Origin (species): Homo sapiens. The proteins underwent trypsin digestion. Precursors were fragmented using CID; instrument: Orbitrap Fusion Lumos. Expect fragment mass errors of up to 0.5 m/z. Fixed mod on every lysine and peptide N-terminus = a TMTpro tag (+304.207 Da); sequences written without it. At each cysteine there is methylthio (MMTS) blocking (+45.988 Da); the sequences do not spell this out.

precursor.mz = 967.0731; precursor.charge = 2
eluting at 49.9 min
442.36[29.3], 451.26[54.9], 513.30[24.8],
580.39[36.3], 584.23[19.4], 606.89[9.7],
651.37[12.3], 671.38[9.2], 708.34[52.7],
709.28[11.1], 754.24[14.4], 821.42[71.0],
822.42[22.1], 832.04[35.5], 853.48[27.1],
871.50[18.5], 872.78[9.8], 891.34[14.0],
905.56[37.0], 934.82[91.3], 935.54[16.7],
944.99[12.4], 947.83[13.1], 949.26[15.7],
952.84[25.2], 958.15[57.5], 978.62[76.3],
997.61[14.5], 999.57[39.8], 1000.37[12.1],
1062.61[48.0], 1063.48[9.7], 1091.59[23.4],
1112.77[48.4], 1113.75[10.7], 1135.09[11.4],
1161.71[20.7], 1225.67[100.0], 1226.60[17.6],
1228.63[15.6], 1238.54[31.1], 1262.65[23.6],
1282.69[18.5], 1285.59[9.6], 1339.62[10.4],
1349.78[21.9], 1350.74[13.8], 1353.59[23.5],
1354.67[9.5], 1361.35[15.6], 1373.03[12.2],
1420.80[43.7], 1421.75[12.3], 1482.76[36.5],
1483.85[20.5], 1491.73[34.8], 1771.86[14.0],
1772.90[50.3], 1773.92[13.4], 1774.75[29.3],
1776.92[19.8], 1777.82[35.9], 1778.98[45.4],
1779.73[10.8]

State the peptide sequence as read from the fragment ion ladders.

The precursor is at m/z 967.0731, its charge is 2+, and its neutral mass is 1932.132 Da.

Take water plus a proton (19.018) as the start and read the y series from the C-terminus:
y1 451.26: +432.24 = K(+304.21)
y2 580.39: +129.13 = E
y3 651.37: +70.98 = A
y4 708.34: +56.97 = G
y5 821.42: +113.08 = L/I
y7 1062.61: +241.19 = maybe L/I + Q; order not shown
y8 1161.71: +99.10 = V
y9 1262.65: +100.94 = T
y10 1349.78: +87.13 = S
y11 1420.80: +71.02 = A
y12 1491.73: +70.93 = A
The whole peptide (MH+) lies 441.41 above the last y ion, matching H with the terminal +304.21

b ladder, starting at 1.007 for a proton, read from the N-terminus:
b1 442.36: +441.35 = H with the terminal +304.21
b2 513.30: +70.94 = A
b3 584.23: +70.93 = A
b4 671.38: +87.15 = S
b6 871.50: +200.12 = maybe A + E, or L/I + S, or T + V; order not shown
b7 999.57: +128.07 = Q
b9 1225.67: +226.10 = maybe E + P, or L/I + L/I; order not shown
b10 1282.69: +57.02 = G
b12 1482.76: +200.07 = maybe A + E, or L/I + S, or T + V; order not shown
Subtracting water and the last b ion from MH+: 432.37 = K(+304.21)

Across the two ladders, b 999.57 to the complement of y 821.42: 113.16 = L/I

The peptide that matches is HAASTVQILGAEK, with a calculated mass of 1932.129 Da. The ladders do not distinguish L from I.

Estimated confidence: 99%
Marked peaks:
  442.36 b(1)
  451.26 y(1)
  513.30 b(2)
  580.39 y(2)
  584.23 b(3)
  651.37 y(3)
  671.38 b(4)
  708.34 y(4)
  709.28 y(4) iso1
  821.42 y(5)
  822.42 y(5) iso1
  853.48 b(6)-18
  871.50 b(6)
  958.15 parent-18^2
  999.57 b(7)
  1062.61 y(7)
  1063.48 y(7) iso1
  1161.71 y(8)
  1225.67 b(9)
  1226.60 b(9) iso1
  1262.65 y(9)
  1282.69 b(10)
  1349.78 y(10)
  1350.74 y(10) iso1
  1420.80 y(11)
  1421.75 y(11) iso1
  1482.76 b(12)
  1483.85 b(12) iso1
  1491.73 y(12)